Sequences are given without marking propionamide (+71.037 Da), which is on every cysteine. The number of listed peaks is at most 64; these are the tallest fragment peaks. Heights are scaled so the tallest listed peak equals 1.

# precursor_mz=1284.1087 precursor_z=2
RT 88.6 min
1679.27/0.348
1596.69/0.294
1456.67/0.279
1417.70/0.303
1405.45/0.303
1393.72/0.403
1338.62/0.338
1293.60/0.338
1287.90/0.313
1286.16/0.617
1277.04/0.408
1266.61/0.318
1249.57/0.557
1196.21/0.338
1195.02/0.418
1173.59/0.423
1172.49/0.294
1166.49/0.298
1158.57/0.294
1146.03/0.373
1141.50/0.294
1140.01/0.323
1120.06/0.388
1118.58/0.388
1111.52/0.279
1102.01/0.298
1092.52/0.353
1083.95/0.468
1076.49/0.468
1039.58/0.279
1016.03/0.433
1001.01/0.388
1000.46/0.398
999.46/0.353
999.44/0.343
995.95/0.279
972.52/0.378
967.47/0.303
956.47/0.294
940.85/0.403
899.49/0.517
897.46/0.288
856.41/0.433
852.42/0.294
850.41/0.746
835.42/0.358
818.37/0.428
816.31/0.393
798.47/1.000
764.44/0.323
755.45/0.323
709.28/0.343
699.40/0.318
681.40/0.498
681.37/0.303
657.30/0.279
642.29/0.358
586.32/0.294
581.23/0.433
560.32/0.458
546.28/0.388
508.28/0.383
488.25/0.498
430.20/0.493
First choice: LGQSVTLVCDAEGFPEPTMSWTK
Reliability: 0.85
Other candidates: none in contention
Mods: only the fixed ones
Monoisotopic mass: 2566.2084 Da
Error: -2.1 ppm
Explained intensity: 16%
Cleavages seen: 7 of 22
Protein: Neural cell adhesion molecule 1 (NCAM1, P13591)
Species: Homo sapiens
Order not fixed by the main ion series: L1-T6, D10-A11, E12-F14, P15-E16, P17-K23
Peak labels:
1679.27/0.348 "?"
1596.69/0.294 "?"
1456.67/0.279 "?"
1417.70/0.303 "?"
1405.45/0.303 "?"
1393.72/0.403 "?"
1338.62/0.338 "?"
1293.60/0.338 "?"
1287.90/0.313 "?"
1286.16/0.617 "?"
1277.04/0.408 "?"
1266.61/0.318 "?"
1249.57/0.557 "?"
1196.21/0.338 "?"
1195.02/0.418 "?"
1173.59/0.423 "?"
1172.49/0.294 "?"
1166.49/0.298 "?"
1158.57/0.294 "b11"
1146.03/0.373 "?"
1141.50/0.294 "?"
1140.01/0.323 "?"
1120.06/0.388 "?"
1118.58/0.388 "?"
1111.52/0.279 "?"
1102.01/0.298 "?"
1092.52/0.353 "?"
1083.95/0.468 "?"
1076.49/0.468 "y9"
1039.58/0.279 "?"
1016.03/0.433 "?"
1001.01/0.388 "?"
1000.46/0.398 "?"
999.46/0.353 "?"
999.44/0.343 "?"
995.95/0.279 "?"
972.52/0.378 "b9"
967.47/0.303 "?"
956.47/0.294 "?"
940.85/0.403 "?"
899.49/0.517 "?"
897.46/0.288 "?"
856.41/0.433 "?"
852.42/0.294 "?"
850.41/0.746 "y7"
835.42/0.358 "?"
818.37/0.428 "?"
816.31/0.393 "?"
798.47/1.000 "b8"
764.44/0.323 "?"
755.45/0.323 "?"
709.28/0.343 "?"
699.40/0.318 "b7"
681.40/0.498 "b7-H2O"
681.37/0.303 "?"
657.30/0.279 "?"
642.29/0.358 "?"
586.32/0.294 "b6"
581.23/0.433 "?"
560.32/0.458 "?"
546.28/0.388 "?"
508.28/0.383 "?"
488.25/0.498 "?"
430.20/0.493 "?"

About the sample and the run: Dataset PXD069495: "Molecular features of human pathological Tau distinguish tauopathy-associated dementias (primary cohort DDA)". The sample material stems from Homo sapiens. Proteins were cut into peptides with trypsin. The mass spectrometer was timsTOF Pro.